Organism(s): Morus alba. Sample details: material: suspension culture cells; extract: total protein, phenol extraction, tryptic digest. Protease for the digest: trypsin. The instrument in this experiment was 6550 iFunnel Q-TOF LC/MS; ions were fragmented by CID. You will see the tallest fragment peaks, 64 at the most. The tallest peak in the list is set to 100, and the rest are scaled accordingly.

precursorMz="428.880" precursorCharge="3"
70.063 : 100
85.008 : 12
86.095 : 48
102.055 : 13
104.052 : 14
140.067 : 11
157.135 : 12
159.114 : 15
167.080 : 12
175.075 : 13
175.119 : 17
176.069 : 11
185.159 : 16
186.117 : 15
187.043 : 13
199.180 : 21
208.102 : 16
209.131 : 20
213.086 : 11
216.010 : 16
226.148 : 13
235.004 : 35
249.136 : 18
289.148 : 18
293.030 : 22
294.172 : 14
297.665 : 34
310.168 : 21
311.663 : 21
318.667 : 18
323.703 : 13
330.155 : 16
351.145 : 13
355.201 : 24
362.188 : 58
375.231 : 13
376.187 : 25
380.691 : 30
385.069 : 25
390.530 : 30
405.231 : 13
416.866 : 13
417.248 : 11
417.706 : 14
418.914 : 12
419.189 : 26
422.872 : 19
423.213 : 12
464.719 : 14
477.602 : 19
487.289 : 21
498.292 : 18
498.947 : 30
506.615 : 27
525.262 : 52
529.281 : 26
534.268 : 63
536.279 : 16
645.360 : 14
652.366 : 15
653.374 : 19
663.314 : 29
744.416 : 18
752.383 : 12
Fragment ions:
imm. P 70.063
imm. E 102.055
imm. M 104.052
y1 175.119
b2 213.086
b6(2+) 311.663
b7(2+) 376.187
y6(2+) 380.691
y3 405.231
precursor-H2O(3+) 422.872
b5 525.262
y4 534.268
y5 663.314
Candidates, best first:
1. DPKPSPEEMVR	confident, 99%
Modifications: none
Formula: C54H89N15O19S
Intensity explained: 30%
Precursor neutral mass: 1283.618 Da
Stretches of unproven order: D1-P2, K3-S5, M9-V10